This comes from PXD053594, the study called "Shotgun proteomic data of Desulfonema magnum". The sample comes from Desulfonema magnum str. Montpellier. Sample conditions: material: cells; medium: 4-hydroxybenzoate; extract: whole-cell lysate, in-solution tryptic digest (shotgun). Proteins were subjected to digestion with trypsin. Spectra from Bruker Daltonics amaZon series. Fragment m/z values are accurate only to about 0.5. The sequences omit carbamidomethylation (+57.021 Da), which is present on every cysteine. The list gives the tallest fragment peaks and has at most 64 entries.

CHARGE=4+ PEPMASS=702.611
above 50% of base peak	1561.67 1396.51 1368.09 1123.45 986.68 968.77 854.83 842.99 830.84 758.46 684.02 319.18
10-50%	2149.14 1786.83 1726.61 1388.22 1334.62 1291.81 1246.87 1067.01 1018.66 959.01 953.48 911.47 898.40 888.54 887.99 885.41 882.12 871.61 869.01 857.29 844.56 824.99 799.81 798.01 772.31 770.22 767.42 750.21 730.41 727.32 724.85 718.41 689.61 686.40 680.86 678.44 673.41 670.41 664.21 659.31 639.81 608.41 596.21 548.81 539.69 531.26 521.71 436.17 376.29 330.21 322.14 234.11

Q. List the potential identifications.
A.
#1 RLCVNDNNHPNNIFIDVIKPDGDK, probability 0.99

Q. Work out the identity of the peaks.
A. 319.18 = y3+; 531.26 = y5+; 659.31 = y6+; 330.21 = y6++; 772.31 = y7+; 871.61 = y8+; 986.68 = y9+; 1246.87 = y11+; 680.86 = y12++; 842.99 = y15++; 968.77 = y17++; 684.02 = y18+++; 322.14 = b5++; 758.46 = b6+; 1123.45 = b9+; 1334.62 = b11+; 724.85 = b12++; 1561.67 = b13+; 521.71 = b13+++; 854.83 = b14++; 1018.66 = b17++; 2149.14 = b18+; 830.84 = b21+++; 887.99 = b23+++; 730.41 = a6+; 608.41 = y16+++ or b15+++; 911.47 = y16++ or b15++